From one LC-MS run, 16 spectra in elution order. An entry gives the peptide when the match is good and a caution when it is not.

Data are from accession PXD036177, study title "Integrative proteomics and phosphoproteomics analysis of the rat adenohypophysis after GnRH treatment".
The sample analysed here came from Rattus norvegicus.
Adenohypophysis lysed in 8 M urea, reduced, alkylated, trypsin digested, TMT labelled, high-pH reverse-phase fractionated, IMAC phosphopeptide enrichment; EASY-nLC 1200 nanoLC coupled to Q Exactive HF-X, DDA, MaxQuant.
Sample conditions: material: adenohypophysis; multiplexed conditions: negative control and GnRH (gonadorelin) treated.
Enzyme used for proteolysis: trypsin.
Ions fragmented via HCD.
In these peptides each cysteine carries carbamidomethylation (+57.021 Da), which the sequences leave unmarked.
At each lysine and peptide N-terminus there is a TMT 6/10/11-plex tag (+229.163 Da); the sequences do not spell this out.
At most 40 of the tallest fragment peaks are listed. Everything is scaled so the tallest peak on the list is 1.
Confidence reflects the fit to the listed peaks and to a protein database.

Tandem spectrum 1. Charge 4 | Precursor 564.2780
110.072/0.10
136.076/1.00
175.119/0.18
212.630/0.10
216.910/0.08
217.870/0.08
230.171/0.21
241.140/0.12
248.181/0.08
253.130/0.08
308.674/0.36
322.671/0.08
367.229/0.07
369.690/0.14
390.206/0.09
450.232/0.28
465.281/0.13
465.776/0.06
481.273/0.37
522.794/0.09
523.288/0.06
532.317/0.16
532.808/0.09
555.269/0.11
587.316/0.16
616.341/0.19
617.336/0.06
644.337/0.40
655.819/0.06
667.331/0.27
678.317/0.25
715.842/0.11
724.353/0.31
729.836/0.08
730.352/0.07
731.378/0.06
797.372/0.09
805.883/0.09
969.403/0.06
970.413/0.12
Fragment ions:
136.076 → imm Y
644.337 → b4
481.273 → b3
724.353 → y9++
667.331 → y8++
230.171 → tag ion
616.341 → a4
587.316 → y7++
465.281 → y5++
241.140 → b3++
715.842 → y9-NH3++
555.269 → y4-NH3
110.072 → imm H
212.630 → b2++
522.794 → y6++
797.372 → y10-NH3++
805.883 → y10++
322.671 → b4++
253.130 → y2
367.229 → b1
Ranked matches:
  HGGYYNCEDKYRPH (0.99)

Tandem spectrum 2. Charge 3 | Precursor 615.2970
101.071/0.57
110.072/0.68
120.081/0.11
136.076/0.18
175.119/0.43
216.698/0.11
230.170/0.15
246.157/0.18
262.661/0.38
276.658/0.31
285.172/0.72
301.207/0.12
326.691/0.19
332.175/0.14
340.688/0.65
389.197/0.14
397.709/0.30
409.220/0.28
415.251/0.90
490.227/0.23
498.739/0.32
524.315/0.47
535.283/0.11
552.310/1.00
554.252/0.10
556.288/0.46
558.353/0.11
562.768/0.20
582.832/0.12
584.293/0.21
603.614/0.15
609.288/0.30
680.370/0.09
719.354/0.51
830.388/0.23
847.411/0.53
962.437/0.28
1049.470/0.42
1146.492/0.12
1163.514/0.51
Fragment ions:
552.310 → b3
415.251 → b2
110.072 → imm H
340.688 → b4++
101.071 → imm Q
847.411 → y6
1163.514 → y9
719.354 → y5
524.315 → a3
556.288 → y4
175.119 → y1
1049.470 → y8
498.739 → b7++
276.658 → b3++
609.288 → prec-NH3+++
397.709 → b5++
962.437 → y7
409.220 → y3
490.227 → b7-NH3++
830.388 → y6-NH3
562.768 → b8++
246.157 → y2
136.076 → imm Y
230.170 → tag ion
389.197 → b5-NH3++
332.175 → b4-NH3++
301.207 → b1
1146.492 → y9-NH3
535.283 → b3-NH3
120.081 → imm F
554.252 → b8-NH3++
680.370 → b4
Ranked matches:
  ANHQNSDQYFYAR isolated at M+1 (0.99)

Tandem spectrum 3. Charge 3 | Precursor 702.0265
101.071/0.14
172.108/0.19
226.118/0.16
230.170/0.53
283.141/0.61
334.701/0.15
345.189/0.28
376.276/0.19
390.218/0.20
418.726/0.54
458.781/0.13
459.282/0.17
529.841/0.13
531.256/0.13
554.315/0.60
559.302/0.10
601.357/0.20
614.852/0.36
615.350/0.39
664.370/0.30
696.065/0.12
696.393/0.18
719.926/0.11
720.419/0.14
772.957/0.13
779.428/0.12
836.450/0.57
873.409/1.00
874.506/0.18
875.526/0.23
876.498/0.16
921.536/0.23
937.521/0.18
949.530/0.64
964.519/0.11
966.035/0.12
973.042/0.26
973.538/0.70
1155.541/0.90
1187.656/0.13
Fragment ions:
873.409 → y9
1155.541 → y12
949.530 → b8
283.141 → internal-GPQ
554.315 → b4
836.450 → b7
230.170 → tag ion
345.189 → y3
921.536 → a8
101.071 → imm Q
531.256 → y5
779.428 → b6
Ranked matches:
  GPP(+15.99)GPQGLPGQP(+15.99)GTAGEP(+15.99)GR (0.35)

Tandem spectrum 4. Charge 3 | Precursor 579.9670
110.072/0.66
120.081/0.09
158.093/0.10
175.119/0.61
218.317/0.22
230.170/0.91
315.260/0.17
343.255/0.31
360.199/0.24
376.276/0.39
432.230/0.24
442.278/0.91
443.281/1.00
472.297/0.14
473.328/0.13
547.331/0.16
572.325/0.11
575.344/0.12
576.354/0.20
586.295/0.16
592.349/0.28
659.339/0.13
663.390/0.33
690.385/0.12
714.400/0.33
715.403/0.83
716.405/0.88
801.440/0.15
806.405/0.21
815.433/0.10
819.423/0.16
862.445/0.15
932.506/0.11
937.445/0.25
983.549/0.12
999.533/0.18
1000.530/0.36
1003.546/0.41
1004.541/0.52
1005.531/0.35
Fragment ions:
230.170 → tag ion
110.072 → imm H
376.276 → y1
663.390 → y4
592.349 → y3
937.445 → b5
806.405 → b4
659.339 → b3
120.081 → imm F
Ranked matches:
  HEYFMHATDK isolated at M+1 (0.99)

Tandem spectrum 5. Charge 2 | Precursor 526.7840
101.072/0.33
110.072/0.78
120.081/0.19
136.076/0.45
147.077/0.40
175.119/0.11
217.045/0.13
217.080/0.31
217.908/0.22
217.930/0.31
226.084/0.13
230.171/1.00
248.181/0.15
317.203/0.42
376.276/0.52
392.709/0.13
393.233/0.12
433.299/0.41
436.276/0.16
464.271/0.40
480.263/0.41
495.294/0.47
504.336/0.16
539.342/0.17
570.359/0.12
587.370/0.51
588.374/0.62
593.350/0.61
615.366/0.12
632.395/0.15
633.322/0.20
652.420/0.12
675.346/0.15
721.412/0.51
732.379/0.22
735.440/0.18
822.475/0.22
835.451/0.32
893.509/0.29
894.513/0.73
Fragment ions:
230.171 → tag ion
593.350 → b3
721.412 → b4
136.076 → imm Y
480.263 → b2
147.077 → y1
101.072 → imm Q
835.451 → b5
393.233 → b1
Ranked matches:
  YSIQNAQ (0.98)

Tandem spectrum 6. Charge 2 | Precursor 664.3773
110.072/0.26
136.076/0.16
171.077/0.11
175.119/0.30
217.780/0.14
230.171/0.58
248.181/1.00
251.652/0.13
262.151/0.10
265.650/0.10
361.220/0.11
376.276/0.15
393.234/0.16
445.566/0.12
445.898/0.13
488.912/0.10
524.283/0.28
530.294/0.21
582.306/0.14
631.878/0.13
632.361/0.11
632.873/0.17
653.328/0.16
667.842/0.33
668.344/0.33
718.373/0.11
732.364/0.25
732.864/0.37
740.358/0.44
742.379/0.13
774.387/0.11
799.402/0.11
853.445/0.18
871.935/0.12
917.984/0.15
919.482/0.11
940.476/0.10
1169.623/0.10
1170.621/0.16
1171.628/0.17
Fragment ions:
230.171 → tag ion
136.076 → imm Y
376.276 → y1
718.373 → b4
Ranked matches:
  LCQSYAK (0.35)
  M(+15.99)FLRSSVSR (0.05)
The fragments do not clearly separate these candidates.

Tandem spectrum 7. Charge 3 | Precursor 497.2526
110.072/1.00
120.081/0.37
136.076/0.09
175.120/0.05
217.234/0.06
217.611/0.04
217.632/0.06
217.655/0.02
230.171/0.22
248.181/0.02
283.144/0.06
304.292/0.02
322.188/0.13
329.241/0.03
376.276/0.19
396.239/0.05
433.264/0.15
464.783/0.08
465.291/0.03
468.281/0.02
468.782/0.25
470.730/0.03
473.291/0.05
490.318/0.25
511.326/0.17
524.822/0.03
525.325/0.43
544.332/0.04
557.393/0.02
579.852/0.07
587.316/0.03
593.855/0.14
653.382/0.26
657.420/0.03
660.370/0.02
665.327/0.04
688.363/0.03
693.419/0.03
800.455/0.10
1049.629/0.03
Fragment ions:
110.072 → imm H
120.081 → imm F
230.171 → tag ion
322.188 → y2
175.120 → y1
665.327 → y5
587.316 → b3
688.363 → b4
470.730 → b6++
660.370 → a4
Ranked matches:
  WGNTHDLDFR (0.80)

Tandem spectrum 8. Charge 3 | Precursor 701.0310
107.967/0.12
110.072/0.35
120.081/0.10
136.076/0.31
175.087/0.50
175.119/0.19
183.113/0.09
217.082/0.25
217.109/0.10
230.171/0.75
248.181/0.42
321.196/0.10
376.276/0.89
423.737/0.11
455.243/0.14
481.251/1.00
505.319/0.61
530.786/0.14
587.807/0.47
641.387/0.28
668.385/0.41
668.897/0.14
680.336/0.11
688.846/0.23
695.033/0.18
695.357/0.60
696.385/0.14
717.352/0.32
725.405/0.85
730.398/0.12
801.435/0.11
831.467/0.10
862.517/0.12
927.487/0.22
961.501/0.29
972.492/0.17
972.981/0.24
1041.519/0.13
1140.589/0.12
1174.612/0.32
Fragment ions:
481.251 → b6++
376.276 → y1
725.405 → y4
230.171 → tag ion
505.319 → y2
695.357 → prec-NH3+++
587.807 → b8++
668.385 → y3
717.352 → b10++
1174.612 → b8
136.076 → imm Y
961.501 → b6
217.082 → internal-SE
688.846 → b9++
927.487 → y5
695.033 → prec-H2O+++
455.243 → y5-H2O++
530.786 → b7++
1041.519 → y6
1140.589 → y7
680.336 → b9-NH3++
423.737 → b5++
120.081 → imm F
Ranked matches:
  RPFSEDVNW(+15.99)GYEK (0.90)

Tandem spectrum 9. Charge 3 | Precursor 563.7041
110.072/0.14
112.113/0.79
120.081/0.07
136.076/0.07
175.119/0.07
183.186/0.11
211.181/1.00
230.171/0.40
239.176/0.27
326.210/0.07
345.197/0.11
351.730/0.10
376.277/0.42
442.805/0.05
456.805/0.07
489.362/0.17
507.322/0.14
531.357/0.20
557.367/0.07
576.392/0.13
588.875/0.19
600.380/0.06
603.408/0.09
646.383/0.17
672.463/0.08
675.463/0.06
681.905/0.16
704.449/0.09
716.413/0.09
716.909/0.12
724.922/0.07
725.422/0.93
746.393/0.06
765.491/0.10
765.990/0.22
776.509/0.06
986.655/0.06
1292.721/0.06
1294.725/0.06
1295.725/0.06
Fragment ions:
376.277 → y1
230.171 → tag ion
489.362 → y2
507.322 → b5++
576.392 → y3
345.197 → b1
351.730 → b2++
672.463 → y8++
456.805 → b4++
557.367 → prec-H2O+++
675.463 → y4
776.509 → y5
600.380 → b7++
986.655 → y7
Ranked matches:
  DKPLTVSLK isolated at M+1 (0.99)

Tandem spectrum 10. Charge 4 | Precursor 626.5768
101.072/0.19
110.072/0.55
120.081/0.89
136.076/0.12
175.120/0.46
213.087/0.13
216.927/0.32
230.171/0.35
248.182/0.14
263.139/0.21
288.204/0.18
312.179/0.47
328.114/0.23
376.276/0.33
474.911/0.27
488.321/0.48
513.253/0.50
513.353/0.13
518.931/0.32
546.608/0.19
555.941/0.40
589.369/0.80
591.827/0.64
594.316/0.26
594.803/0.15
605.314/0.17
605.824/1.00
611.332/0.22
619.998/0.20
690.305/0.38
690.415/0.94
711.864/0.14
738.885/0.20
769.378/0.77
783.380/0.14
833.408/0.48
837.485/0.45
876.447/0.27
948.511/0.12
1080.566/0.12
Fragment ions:
605.824 → b8++
690.415 → y6
120.081 → imm F
589.369 → y5
769.378 → b11++
110.072 → imm H
513.253 → b11+++
488.321 → y4
833.408 → b12++
175.120 → y1
837.485 → y7
555.941 → b12+++
230.171 → tag ion
474.911 → b10+++
328.114 → internal-PDD
101.072 → imm Q
288.204 → y2
711.864 → b10++
213.087 → internal-PD
948.511 → y8-NH3
1080.566 → y9
Ranked matches:
  MVLSRPCHPDDQFTTSILR isolated at M+1 (0.99)

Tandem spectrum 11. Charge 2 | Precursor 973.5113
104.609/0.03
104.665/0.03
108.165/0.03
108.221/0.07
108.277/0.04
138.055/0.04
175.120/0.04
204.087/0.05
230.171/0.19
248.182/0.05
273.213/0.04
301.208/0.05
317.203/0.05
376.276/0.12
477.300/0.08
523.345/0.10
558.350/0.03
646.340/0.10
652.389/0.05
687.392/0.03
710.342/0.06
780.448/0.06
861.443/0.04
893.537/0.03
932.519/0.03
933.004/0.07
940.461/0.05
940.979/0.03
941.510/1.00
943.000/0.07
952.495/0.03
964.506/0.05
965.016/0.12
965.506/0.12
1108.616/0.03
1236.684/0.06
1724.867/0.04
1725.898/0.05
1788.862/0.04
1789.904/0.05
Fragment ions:
941.510 → prec-CH4SO++
230.171 → tag ion
376.276 → y1
523.345 → y2
646.340 → b4-CH4SO
1236.684 → y8
780.448 → y4
710.342 → b4
652.389 → y3
301.208 → b1
964.506 → prec-H2O++
273.213 → a1
1108.616 → y7
893.537 → y5
Ranked matches:
  AM(+15.99)FDQSQIQEFK (0.99)

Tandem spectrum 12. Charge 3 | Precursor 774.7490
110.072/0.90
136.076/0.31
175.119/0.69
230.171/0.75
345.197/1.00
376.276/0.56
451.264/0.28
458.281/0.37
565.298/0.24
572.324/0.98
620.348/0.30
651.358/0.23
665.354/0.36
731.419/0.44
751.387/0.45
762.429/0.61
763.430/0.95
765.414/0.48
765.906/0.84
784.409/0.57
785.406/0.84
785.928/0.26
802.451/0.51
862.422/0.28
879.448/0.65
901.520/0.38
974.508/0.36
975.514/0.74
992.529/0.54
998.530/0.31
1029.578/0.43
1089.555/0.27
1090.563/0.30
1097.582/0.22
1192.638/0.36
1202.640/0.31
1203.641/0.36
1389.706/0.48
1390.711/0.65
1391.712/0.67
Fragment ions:
110.072 → imm H
230.171 → tag ion
879.448 → y5
376.276 → y1
992.529 → y6
802.451 → b6
751.387 → y4
731.419 → b5
1029.578 → b8
901.520 → b7
1192.638 → b9
665.354 → b10++
136.076 → imm Y
620.348 → y3
862.422 → y5-NH3
785.928 → b12++
565.298 → y7++
Ranked matches:
  TLATDAVQYHLQMEDK isolated at M+1 (0.99)

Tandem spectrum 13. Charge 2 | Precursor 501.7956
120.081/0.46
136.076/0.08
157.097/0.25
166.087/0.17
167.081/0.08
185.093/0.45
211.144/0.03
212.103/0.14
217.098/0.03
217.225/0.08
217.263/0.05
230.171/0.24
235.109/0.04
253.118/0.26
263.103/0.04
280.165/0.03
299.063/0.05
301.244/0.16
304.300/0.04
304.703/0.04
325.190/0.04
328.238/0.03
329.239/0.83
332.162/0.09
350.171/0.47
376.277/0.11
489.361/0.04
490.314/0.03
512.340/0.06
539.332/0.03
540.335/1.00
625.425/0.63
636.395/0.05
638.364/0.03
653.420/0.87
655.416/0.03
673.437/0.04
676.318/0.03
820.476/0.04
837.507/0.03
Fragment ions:
540.335 → b3
653.420 → b4
329.239 → b1
625.425 → a4
350.171 → y3
120.081 → imm F
185.093 → internal-PS
253.118 → y2
157.097 → internal-PS-CO
230.171 → tag ion
166.087 → y1
301.244 → a1
212.103 → internal-PN
332.162 → y3-H2O
167.081 → internal-PS-H2O
512.340 → a3
636.395 → b4-NH3
325.190 → internal-PNL
235.109 → y2-H2O
820.476 → b6-NH3
837.507 → b6
211.144 → internal-LP
Ranked matches:
  VPNLPSF (0.95)

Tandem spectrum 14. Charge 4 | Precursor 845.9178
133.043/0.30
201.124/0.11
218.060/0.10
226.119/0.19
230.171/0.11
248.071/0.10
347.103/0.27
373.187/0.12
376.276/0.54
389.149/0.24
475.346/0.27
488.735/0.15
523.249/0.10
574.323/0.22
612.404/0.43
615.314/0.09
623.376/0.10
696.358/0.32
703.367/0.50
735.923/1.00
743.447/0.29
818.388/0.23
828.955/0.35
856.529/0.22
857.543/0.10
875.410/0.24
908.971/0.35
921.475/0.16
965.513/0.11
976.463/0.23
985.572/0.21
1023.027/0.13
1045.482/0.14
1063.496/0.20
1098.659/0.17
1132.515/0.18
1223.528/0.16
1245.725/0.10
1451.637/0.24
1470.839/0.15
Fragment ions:
735.923 → y10++
376.276 → y1
703.367 → b4
612.404 → y3
828.955 → y12++
908.971 → y13++
133.043 → imm C(cam)
743.447 → y4
475.346 → y2
347.103 → internal-CGE
389.149 → internal-CID
875.410 → b6
1451.637 → b11
976.463 → b7
818.388 → b5
574.323 → b3
856.529 → y5
985.572 → y6
1063.496 → b8
226.119 → internal-PQ
1098.659 → y7
1223.528 → b9
1470.839 → y10
1045.482 → b8-H2O
1023.027 → y15++
373.187 → internal-PQF
230.171 → tag ion
965.513 → y14++
218.060 → internal-CG
1245.725 → y8
248.071 → internal-SC
615.314 → internal-PQFLE
Ranked matches:
  ACIEN(+0.98)GTSCIDICGEPQFLELMHVK (0.99)

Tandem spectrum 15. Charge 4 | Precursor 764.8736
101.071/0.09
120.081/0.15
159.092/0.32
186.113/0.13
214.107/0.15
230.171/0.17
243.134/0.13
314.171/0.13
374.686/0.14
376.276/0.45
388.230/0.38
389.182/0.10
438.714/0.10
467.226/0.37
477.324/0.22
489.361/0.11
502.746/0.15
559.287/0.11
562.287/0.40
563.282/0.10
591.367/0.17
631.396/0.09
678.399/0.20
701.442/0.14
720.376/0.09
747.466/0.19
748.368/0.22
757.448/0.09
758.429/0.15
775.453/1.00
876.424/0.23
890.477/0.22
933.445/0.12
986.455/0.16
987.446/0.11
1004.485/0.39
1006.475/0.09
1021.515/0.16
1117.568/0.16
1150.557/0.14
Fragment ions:
775.453 → y5
376.276 → y1
562.287 → b3
1004.485 → b7
388.230 → y5++
159.092 → imm W
876.424 → b5
477.324 → y2
748.368 → b4
890.477 → y6
678.399 → y4
230.171 → tag ion
591.367 → y3
1117.568 → b8
1021.515 → y7
502.746 → y7-NH3++
758.429 → y5-NH3
1150.557 → y8
314.171 → internal-LEA
243.134 → internal-LE
933.445 → b6
101.071 → imm Q
757.448 → y5-H2O
Ranked matches:
  MSNWQGAIDSCLEALEMDPSNTK isolated at M+1 (0.99)

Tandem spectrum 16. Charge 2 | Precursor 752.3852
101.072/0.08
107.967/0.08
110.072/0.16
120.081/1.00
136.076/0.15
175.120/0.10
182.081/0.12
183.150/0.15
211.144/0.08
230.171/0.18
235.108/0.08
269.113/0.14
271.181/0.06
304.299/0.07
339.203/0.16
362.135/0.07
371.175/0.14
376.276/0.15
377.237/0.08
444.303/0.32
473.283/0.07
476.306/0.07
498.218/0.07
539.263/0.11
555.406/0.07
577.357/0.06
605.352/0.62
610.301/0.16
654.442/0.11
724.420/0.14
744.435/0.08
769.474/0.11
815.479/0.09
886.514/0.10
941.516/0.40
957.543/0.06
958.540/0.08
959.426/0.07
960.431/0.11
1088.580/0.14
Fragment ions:
120.081 → imm F
941.516 → b7
444.303 → b2
230.171 → tag ion
136.076 → imm Y
183.150 → internal-IP-CO
1088.580 → b8
269.113 → y2
182.081 → y1
654.442 → b4
769.474 → b5
211.144 → internal-IP
235.108 → internal-FS
498.218 → internal-PIDGD
Ranked matches:
  TIPIDGDFFSY (0.99)